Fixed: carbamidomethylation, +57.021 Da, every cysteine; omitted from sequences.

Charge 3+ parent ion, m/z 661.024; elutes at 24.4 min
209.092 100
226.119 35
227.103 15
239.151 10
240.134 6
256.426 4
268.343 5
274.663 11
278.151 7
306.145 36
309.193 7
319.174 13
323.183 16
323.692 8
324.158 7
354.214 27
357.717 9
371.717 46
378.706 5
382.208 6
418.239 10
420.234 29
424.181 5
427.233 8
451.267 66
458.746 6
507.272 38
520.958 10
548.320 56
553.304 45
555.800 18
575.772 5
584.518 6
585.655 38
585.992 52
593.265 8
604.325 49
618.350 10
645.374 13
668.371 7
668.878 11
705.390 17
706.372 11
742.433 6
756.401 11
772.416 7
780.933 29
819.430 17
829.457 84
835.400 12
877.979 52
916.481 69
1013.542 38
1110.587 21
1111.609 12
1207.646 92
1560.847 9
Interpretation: EPPPPQKPPPPNSK(lac)VSGR
Conf.: 45%
Alternative assignments: none of these (55%)
Peak annotations: 209.092 = b(2)-H2O, 226.119 = int. PQ, 227.103 = b(2), 306.145 = b(3)-H2O, 319.174 = y(3), 324.158 = b(3), 354.214 = int. PQK, 378.706 = b(7)-H2O^2, 418.239 = y(4), 427.233 = b(8)-H2O^2, 451.267 = int. PPQK, 458.746 = y(8)^2, 507.272 = y(9)^2, 548.320 = int. PPPQK, 553.304 = y(15)^3, 555.800 = y(10)^2, 585.655 = y(16)^3, 585.992 = y(16)^3 13C, 604.325 = y(11)^2, 618.350 = y(5), 645.374 = int. PPPPQK, 668.371 = y(12)^2, 668.878 = y(12)^2 13C, 705.390 = y(6), 756.401 = b(7)-H2O, 772.416 = y(14)-NH3^2, 780.933 = y(14)^2, 819.430 = y(7), 829.457 = y(15)^2, 877.979 = y(16)^2, 916.481 = y(8), 1013.542 = y(9), 1110.587 = y(10), 1207.646 = y(11), 1560.847 = y(14)

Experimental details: The origin of the sample is Homo sapiens. Cleaved with trypsin. Spectra were acquired by HCD fragmentation; the instrument was Q Exactive HF.